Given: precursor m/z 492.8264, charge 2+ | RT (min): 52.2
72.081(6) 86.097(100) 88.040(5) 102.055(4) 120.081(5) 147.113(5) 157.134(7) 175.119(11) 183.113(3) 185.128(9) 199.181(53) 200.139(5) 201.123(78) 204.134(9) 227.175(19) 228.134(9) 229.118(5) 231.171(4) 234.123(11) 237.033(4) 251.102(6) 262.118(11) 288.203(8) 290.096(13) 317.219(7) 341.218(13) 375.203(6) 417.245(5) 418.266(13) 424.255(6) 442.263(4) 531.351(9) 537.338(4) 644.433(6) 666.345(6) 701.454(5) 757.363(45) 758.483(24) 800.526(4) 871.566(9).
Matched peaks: Imm-L/I (86.097) | y1 (147.113) | a2 (199.181) | int(LN-CO) (200.139) | y4-NH3++ (201.123) | y2 (204.134) | b2 (227.175) | int(LN) (228.134) | y3 (317.219) | b3 (341.218) | y4 (418.266) | int(NLIT) (442.263) | y5 (531.351) | y6 (644.433) | y7 (758.483) | y8 (871.566)
Call: ILNLITIGK
Estimated probability: 99%
Mods: none; Chemical formula: C46H85N11O12; Calculated mass: 983.6379 Da; Matched intensity: 65%; Bond coverage: 8 of 8; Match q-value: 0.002; Species: Psylliodes chrysocephalus; Observed mass: 983.638 Da

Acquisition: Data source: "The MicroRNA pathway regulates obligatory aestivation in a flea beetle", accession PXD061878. The sample was prepared from Psylliodes chrysocephalus. The sample: material: whole body, adult females (pool of 4). The proteins were cleaved with trypsin. Peptides were fragmented with HCD and the spectra were recorded on Q Exactive.